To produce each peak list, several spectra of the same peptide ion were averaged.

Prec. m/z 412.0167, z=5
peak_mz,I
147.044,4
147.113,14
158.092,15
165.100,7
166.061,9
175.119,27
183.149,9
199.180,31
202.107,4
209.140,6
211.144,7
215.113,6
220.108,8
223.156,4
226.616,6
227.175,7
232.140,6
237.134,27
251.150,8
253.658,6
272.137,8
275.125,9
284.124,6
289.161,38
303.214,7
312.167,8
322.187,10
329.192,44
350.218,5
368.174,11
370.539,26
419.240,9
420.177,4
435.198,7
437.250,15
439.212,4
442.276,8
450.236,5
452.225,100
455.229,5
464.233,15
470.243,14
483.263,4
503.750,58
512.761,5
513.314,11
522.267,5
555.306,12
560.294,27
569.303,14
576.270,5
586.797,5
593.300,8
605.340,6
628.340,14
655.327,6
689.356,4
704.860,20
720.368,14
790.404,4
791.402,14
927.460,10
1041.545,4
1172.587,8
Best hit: VHMAHITHPLVGDPVYGGR
Posterior probability: 99%
Modified residues: none
Chemical formula: C92H142N28O24S
Theoretical neutral mass: 2055.0472 Da
Matched intensity: 59%
Protein: Ribosomal large subunit pseudouridine synthase D (rluD, P33643)
Protein positions: 238-256
Taxon: Escherichia coli
Residues the ladder does not order: V1-H2, V11-D13, P14-V15
Marked peaks: {"y4": 452.225, "b9-H2O²⁺": 503.750, "y3": 289.161, "b10-H2O²⁺": 560.294, "y1": 175.119, "b2": 237.134, "b13²⁺": 704.860, "y1-NH3": 158.092, "b8²⁺": 464.233, "b10²⁺": 569.303, "b13³⁺": 470.243, "b3": 368.174, "b8": 927.460, "int AHI": 322.187, "int PL-CO": 183.149, "b4²⁺": 220.108, "int HI": 251.150, "y3-NH3": 272.137, "int PL": 211.144, "y4-NH3": 435.198, "y2-NH3": 215.113, "y2": 232.140, "a2": 209.140, "y4²⁺": 226.616, "b5": 576.270, "b8-H2O²⁺": 455.229, "b9²⁺": 512.761, "b6": 689.356, "int HI-CO": 223.156, "b7": 790.404, "b4": 439.212}

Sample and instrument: The sample was taken from Escherichia coli. Method used for fragmentation: HCD.